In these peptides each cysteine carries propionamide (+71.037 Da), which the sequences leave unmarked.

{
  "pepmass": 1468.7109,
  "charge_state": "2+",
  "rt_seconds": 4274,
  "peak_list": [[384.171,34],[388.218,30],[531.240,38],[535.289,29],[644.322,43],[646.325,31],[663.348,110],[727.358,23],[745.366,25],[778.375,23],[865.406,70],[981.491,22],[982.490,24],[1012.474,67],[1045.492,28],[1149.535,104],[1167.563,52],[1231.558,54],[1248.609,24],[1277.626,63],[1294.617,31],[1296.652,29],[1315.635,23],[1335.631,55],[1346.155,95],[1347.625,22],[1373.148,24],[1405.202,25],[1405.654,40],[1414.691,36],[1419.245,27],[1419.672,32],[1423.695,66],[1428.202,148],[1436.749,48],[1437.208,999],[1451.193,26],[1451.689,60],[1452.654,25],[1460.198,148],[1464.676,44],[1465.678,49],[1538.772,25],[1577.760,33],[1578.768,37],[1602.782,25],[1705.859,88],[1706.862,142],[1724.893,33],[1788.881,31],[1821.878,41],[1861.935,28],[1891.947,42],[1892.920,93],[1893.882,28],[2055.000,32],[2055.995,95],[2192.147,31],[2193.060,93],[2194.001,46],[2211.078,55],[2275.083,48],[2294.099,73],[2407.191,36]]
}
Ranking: {"M[+15.9949]VHFLTHYADKIESVHFSDQFSGPK": 0.99}
PTMs: oxidation on M1
Calculated mass: 2935.3963 Da
Cleavages seen: 18 of 24
Protein's organism: Homo sapiens
Precursor neutral mass: 2935.407 Da
Residues whose order the peaks leave open: M1-H3, A9-D10, S22-K25
Assigned peaks: 1460.198 -> prec-NH3^2; 1706.862 -> y(15)+i; 663.348 -> y(6); 1149.535 -> y(10); 1705.859 -> y(15); 865.406 -> y(8); 1012.474 -> y(9); 1335.631 -> y(12); 1231.558 -> b(10); 1167.563 -> b(10)-CH4SO; 1465.678 -> y(13)+i; 2275.083 -> y(20)-H2O; 1464.676 -> y(13); 644.322 -> b(5); 531.240 -> b(4); 1578.768 -> y(14)+i; 384.171 -> b(3); 1577.760 -> y(14); 2055.000 -> y(18); 646.325 -> y(6)-NH3; 388.218 -> y(4); 535.289 -> y(5); 1045.492 -> b(8); 745.366 -> b(6); 1248.609 -> y(11); 982.490 -> b(8)-CH4SO+i; 727.358 -> b(6)-H2O; 778.375 -> y(7); 981.491 -> b(8)-CH4SO

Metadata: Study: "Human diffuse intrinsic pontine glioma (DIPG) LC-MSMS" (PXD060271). The biological source of the sample is Homo sapiens. The digest was prepared with trypsin. The measurements used Q Exactive HF as the mass spectrometer and HCD for fragmentation.